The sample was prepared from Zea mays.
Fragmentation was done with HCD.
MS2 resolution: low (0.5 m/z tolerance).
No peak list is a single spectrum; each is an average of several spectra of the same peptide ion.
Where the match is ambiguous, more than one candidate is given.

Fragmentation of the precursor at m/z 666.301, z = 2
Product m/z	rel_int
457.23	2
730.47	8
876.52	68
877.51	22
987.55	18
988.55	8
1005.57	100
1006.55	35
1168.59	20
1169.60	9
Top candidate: YYEFLDYYR (strong, 90%)
Modifications: none
Bond coverage: 3 of 8
Residues whose order the peaks leave open: F4-R9
Ion assignments:
* 876.52 = y6
* 1005.57 = y7
* 1168.59 = y8
* 987.55 = y7-H2O
* 877.51 = y6 isotope
* 1006.55 = y7 isotope
* 1169.60 = y8 isotope